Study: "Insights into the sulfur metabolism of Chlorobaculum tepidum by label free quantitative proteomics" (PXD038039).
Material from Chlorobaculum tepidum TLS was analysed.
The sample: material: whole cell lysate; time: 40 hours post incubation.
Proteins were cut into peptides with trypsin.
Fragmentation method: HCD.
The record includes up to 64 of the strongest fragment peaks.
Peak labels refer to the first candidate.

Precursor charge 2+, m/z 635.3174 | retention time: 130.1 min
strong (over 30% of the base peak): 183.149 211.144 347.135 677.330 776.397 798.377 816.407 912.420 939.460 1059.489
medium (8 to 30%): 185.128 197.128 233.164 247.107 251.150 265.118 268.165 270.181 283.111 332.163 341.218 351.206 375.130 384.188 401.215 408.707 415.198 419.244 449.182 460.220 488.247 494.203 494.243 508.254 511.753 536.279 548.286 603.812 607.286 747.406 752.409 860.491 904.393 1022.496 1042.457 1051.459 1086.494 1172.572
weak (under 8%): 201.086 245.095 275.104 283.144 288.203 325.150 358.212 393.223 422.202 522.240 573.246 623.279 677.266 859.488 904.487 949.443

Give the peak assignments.
401.22 -> y3 +PER; 488.25 -> y4 +S; 798.38 -> y6 +YF; 912.42 -> y7 +N; 1059.49 -> y8 +F; 1172.57 -> y9 +L; 211.14 -> b2 +PL; 358.21 -> b3 +F; 384.19 -> y3-17; 1042.46 -> y8-17; 949.44 -> b8-17; 183.15 -> a2; 332.16 -> FSP internal

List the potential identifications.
{"PLFNYFSPER": "99%"}

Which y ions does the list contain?
y3, y4, y6, y7, y8 and y9.

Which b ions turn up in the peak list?
b2 and b3.

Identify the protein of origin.
Isoleucine--tRNA ligase (ileS, Q8KFL5), residues 300 to 309.